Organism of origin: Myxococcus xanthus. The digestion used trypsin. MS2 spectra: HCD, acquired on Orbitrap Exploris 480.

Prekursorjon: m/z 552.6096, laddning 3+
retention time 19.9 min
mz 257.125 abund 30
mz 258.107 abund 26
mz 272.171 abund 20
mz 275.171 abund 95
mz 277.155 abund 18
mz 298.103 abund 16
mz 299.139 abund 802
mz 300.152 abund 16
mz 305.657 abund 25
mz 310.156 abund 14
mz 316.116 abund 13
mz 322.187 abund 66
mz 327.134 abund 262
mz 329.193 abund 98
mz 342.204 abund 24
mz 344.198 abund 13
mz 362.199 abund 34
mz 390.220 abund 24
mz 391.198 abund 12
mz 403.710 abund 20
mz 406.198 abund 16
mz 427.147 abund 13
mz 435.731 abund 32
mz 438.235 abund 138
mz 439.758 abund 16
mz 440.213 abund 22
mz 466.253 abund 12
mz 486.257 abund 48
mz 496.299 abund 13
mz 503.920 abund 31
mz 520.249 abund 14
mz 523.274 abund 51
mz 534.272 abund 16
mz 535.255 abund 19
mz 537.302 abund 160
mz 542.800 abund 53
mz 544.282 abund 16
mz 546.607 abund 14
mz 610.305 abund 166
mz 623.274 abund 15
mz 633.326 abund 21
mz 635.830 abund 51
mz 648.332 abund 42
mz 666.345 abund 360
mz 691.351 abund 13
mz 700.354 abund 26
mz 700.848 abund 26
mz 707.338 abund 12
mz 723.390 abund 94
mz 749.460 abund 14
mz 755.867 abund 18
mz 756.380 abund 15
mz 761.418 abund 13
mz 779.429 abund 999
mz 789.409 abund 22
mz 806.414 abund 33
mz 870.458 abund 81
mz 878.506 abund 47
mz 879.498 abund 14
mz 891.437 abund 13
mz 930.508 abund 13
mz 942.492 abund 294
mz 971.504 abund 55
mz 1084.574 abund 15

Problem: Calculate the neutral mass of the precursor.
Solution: Neutral mass: 1654.807 Da; formula: (m/z − 1.00728) × 3.

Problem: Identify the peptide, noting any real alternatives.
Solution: GAQEGELTFISGHPGR [very strong]

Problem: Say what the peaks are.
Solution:
257.125: b3
305.657: y6(2+)
329.193: y3
362.199: y7(2+)
435.731: y8(2+)
466.253: y4
486.257: y9(2+)
523.274: y5
542.800: y10(2+)
546.607: p-H2O(3+)
610.305: y6
635.830: y12(2+)
691.351: y13-H2O(2+)
700.354: y13(2+)
723.390: y7
755.867: y14-NH3(2+)
870.458: y8
971.504: y9
Apparently also in the isolation window: YYIEVYGAK, 2+, precursor 553.28. Ions: y3 275.171, b2 327.134, y4 438.235, y5 537.302, y6 666.345, y7 779.429, y8 942.492